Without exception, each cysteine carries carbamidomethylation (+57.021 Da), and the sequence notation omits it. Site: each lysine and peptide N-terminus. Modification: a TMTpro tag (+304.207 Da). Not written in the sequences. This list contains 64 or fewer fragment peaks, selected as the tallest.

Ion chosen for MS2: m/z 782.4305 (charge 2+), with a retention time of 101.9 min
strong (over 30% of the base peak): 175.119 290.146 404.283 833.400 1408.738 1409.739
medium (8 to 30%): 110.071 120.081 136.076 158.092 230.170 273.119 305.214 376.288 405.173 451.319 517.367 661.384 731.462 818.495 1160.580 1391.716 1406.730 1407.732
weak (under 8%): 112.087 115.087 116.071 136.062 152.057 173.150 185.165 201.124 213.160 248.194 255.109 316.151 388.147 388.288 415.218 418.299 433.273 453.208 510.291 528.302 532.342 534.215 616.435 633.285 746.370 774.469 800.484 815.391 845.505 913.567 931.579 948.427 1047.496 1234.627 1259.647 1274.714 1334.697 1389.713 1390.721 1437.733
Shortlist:
#1 VLVDSLVEDDR (0.99)
Mods: only the fixed ones
Monoisotopic mass: 1562.8476 Da
Precursor error: -0.8 ppm
Explained intensity: 60%
Backbone bonds with an ion: 10 of 10
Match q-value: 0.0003
Protein match: Nuclear pore complex protein Nup205 (NUP205, Q92621)
Protein's organism: Homo sapiens
Order taken from the database: none
Peak annotations: 290.15 y2, 175.12 y1, 833.40 y7, 404.28 b1, 305.21 intact tag, 517.37 b2, 376.29 a1, 731.46 b4, 405.17 y3, 818.50 b5, 1160.58 y10, 158.09 y1-NH3, 273.12 y2-NH3, 112.09 immonium R-NH3, 616.44 b3, 948.43 y8, 931.58 b6, 800.48 b5-H2O, 415.22 LVDS internal, 1047.50 y9, 201.12 SL internal, 534.22 y4, 633.29 y5, 815.39 y7-H2O, 185.17 LV-CO internal, 388.15 y3-NH3, 746.37 y6, 316.15 DSL internal, 913.57 b6-H2O, 1274.71 b9, 213.16 LV internal

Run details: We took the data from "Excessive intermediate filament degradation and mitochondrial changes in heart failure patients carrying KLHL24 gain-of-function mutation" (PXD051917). Source organism: Homo sapiens. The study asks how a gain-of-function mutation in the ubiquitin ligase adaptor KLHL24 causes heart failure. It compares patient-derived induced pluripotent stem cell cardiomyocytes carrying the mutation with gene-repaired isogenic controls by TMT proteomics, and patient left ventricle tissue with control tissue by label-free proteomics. Enzyme: trypsin. Data were collected with HCD fragmentation on Orbitrap Exploris 480.